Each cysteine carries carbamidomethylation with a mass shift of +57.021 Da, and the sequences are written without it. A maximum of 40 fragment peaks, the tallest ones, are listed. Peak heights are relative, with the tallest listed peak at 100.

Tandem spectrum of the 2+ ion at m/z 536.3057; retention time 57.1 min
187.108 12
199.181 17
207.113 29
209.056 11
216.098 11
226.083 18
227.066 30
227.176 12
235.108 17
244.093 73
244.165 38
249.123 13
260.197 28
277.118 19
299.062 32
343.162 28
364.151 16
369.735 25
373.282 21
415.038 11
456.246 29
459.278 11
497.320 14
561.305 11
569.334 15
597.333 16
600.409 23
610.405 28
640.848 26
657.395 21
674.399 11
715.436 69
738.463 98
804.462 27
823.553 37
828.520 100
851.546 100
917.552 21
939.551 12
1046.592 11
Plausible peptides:
#1 DQLDNLLLK [0.99]
Formula: C47H82N12O16
Calculated monoisotopic mass: 1070.5972 Da
Precursor mass error: -0.3 ppm
Bonds covered: 5 of 8
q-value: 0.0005
Protein: Interleukin-10 (IL10, P22301)
Position in protein: 59-67
Precursor neutral mass: 1070.597 Da
Assignments:
  216.098 a2
  226.083 b2-H2O
  227.066 b2-NH3
  244.093 b2
  260.197 y2
  343.162 internal LDN
  373.282 y3
  456.246 internal LDNL
  600.409 y5
  715.436 y6
  828.520 y7
  939.551 y8-NH3

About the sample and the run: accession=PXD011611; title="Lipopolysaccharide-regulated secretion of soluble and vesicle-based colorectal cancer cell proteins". The sample analysed here came from Homo sapiens. Sample details: health: colorectal cancer. Cleaved with trypsin. Acquired on Q Exactive with HCD.